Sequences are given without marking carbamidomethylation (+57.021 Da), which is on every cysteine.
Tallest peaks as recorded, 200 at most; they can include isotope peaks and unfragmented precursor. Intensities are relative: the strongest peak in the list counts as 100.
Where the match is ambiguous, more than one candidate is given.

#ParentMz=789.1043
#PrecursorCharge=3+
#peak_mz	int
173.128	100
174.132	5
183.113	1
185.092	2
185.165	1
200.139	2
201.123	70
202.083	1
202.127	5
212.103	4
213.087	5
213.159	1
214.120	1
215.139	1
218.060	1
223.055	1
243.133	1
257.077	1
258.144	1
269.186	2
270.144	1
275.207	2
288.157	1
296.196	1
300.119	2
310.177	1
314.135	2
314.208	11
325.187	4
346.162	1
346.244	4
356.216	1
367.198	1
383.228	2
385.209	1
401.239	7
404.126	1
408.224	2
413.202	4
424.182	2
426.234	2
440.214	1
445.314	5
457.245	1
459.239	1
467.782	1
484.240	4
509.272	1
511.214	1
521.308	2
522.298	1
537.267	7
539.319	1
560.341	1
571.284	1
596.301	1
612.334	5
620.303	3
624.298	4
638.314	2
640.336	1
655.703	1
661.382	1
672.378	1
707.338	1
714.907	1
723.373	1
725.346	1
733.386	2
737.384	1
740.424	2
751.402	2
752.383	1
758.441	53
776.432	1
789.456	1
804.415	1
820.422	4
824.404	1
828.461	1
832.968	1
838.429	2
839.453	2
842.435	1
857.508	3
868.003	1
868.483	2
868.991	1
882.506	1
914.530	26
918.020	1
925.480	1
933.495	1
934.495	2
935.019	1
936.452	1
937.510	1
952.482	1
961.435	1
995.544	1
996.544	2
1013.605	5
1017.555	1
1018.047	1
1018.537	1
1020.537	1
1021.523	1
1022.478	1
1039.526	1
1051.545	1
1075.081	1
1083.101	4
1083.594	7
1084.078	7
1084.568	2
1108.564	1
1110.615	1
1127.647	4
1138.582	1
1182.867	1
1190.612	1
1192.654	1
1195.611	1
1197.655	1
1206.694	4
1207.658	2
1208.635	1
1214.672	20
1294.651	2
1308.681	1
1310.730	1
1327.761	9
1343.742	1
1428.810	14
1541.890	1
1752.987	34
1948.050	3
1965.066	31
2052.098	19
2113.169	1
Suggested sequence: TVISPDPNLTISNVGVPTDVAKK - 99%
Modifications: none
Elemental formula: C104H177N27O35
Theoretical neutral mass: 2364.2900 Da
Backbone bonds with an ion: 19 of 22
Protein's organism: Nitrososphaera viennensis
Neutral mass: 2364.291 Da
Annotation:
- 173.128: a2
- 174.132: a2 isotope
- 183.113: b2-H2O
- 185.092: int(SP)
- 185.165: int(VI-CO)
- 200.139: int(AK)
- 201.123: b2
- 202.083: int(SN)
- 202.127: b2 isotope
- 212.103: int(PN)
- 213.087: int(PD)
- 213.159: int(VI)
- 214.120: int(NV)
- 215.139: int(LT)
- 275.207: y2
- 296.196: b3-H2O
- 300.119: int(SPD)
- 314.135: int(PTD)
- 314.208: b3
- 325.187: int(PNL)
- 346.244: y3
- 383.228: b4-H2O
- 401.239: b4
- 413.202: int(ISPD)
- 424.182: int(PDPN)
- 426.234: int(PNLT)
- 440.214: int(DPNL)
- 445.314: y4
- 484.240: int(PTDVA)
- 537.267: int(PDPNL)
- 539.319: int(PNLTI)
- 560.341: y5
- 612.334: int(PTDVAK)
- 638.314: int(PDPNLT)
- 661.382: y6
- 714.907: y14++
- 740.424: y7-H2O
- 758.441: y7
- 828.461: y16++
- 857.508: y8
- 868.483: y17-NH3++
- 868.991: y17-NH3++ isotope
- 914.530: y9
- 937.510: b9
- 1013.605: y10
- 1017.555: y20-H2O++
- 1018.047: y20-NH3++
- 1020.537: b10-H2O
- 1021.523: b10-NH3
- 1083.101: y21++
- 1083.594: y21++ isotope
- 1110.615: y11-NH3
- 1127.647: y11
- 1197.655: y12-NH3
- 1214.672: y12
- 1310.730: y13-NH3
- 1327.761: y13
- 1428.810: y14
- 1541.890: y15
- 1752.987: y17
- 1948.050: y19-NH3
- 1965.066: y19
- 2052.098: y20

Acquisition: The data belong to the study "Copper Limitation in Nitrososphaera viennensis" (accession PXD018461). The sample is from Nitrososphaera viennensis EN76. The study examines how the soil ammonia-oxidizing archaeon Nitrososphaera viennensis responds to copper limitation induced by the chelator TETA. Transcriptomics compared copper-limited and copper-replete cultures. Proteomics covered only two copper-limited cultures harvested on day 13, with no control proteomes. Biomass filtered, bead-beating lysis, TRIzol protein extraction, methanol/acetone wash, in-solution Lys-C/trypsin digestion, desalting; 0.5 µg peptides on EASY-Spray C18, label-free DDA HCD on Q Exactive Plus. Experimental condition: strain: EN76; material: cells; treatment: copper limitation (TETA chelator); time: 13 days; extract: TRIzol protein extract. The digest was prepared with trypsin. What were the spectra measured on? Q Exactive Plus. Fragment m/z values are singly charged equivalents where a charge could be assigned, and as recorded otherwise.